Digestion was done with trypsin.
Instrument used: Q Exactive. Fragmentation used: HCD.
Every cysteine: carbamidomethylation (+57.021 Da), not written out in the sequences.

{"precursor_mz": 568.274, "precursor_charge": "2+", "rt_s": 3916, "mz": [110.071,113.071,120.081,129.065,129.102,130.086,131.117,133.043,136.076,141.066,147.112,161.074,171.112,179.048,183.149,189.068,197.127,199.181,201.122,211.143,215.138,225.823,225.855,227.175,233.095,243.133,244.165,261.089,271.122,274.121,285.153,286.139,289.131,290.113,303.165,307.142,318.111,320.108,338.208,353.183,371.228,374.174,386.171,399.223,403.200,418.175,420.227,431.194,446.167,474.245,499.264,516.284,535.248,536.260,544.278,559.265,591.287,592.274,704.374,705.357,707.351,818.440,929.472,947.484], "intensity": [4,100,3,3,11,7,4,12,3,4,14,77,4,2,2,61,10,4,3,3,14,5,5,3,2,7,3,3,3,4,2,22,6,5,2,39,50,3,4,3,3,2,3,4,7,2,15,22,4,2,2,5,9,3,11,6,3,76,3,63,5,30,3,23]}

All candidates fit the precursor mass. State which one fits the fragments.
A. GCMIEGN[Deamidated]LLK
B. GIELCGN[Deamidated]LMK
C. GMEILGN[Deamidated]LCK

Choose C, GMEILGN[Deamidated]LCK. Matched b and y ions by option: 1 for A, 2 for B and 14 for C.

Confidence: 99%
Peak assignments: 129.102 [y1-H2O]; 130.086 [y1-NH3]; 133.043 [Imm-C(cam)]; 147.112 [y1]; 161.074 [a2]; 171.112 [int LG]; 189.068 [b2]; 199.181 [int IL-CO]; 215.138 [int EI-CO]; 227.175 [int IL]; 233.095 [int ME-CO]; 243.133 [int EI]; 261.089 [int ME]; 274.121 [int LC]; 286.139 [int LGN[Deamidated]]; 289.131 [y2-H2O]; 290.113 [a3]; 307.142 [y2]; 318.111 [b3]; 353.183 [y6++]; 374.174 [int MEI]; 399.223 [int ILGN[Deamidated]]; 403.200 [y3-NH3]; 420.227 [y3]; 431.194 [b4]; 446.167 [int GN[Deamidated]LC]; 474.245 [y8++]; 516.284 [a5]; 535.248 [y4]; 544.278 [b5]; 559.265 [p-H2O++]; 592.274 [y5]; 705.357 [y6]; 818.440 [y7]; 929.472 [y8-H2O]; 947.484 [y8]